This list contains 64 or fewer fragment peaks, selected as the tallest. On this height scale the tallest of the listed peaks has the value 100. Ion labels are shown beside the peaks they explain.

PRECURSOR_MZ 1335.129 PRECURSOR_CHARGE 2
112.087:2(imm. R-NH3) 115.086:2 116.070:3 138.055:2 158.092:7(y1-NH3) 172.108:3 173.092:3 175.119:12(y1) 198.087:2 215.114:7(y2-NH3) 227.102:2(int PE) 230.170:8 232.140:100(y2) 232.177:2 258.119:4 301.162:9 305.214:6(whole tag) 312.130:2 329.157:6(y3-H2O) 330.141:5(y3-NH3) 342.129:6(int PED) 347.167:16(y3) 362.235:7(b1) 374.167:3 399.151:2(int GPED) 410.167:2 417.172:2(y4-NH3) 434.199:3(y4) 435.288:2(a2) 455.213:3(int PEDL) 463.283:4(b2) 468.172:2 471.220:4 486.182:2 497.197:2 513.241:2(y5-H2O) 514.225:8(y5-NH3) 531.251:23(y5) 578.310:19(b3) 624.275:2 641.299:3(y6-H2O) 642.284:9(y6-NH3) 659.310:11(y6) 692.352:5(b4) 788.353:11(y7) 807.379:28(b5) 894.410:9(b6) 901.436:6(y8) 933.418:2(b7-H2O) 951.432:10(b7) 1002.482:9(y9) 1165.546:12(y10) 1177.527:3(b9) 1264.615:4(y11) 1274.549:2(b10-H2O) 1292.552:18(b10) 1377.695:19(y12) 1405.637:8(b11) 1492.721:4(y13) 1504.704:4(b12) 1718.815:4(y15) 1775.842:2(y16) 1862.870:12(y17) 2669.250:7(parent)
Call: (+304.21)-GTDNDSGPEDLVYTIEQPSN(+0.98)GR
Chance of being right: 0.99
Mods: a TMTpro tag on the N-terminus and deamidation on N20; Theoretical neutral mass: 2668.2425 Da; Protein match: Chondroitin sulfate proteoglycan 4 (Cspg4, Q8VHY0); Residues whose order the peaks leave open: P8-E9

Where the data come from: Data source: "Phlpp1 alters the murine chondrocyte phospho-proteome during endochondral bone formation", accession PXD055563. The specimen is from Mus musculus. Experimental condition: material: chondrocytes; extract: total protein (unenriched); fraction: 06. The protein sample was treated with trypsin for digestion. Acquisition instrument: Orbitrap Fusion Lumos.